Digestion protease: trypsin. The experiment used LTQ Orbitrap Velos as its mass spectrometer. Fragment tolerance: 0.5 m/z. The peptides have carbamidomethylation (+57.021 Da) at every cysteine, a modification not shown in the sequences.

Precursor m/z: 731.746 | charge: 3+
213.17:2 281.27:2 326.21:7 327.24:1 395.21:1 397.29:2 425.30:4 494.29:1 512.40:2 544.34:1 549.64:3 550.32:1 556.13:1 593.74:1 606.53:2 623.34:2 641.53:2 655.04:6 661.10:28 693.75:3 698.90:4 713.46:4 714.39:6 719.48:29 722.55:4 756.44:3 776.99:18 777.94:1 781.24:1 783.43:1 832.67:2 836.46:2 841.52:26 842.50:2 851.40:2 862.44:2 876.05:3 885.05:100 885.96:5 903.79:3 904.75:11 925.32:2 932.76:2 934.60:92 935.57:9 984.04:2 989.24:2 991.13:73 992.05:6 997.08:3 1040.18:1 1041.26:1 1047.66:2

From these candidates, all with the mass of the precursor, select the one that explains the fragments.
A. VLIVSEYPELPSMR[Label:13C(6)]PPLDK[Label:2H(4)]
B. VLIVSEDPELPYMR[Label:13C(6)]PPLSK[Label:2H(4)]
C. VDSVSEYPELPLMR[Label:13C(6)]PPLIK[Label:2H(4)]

B
b and y ions matched: 11 for A, 15 for B and 1 for C.

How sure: 99%
Peak assignments: y10 2+ (606.53) | y12 2+ (719.48) | y13 2+ (776.99) | y14 2+ (841.52) | y15 2+ (885.05) | y16 2+ (934.60) | y17 2+ (991.13) | y17 3+ (661.10) | y18 2+ (1047.66) | b2 (213.17) | b3 (326.21) | b4 (425.30) | b5 (512.40) | b6 (641.53) | b7 (756.44)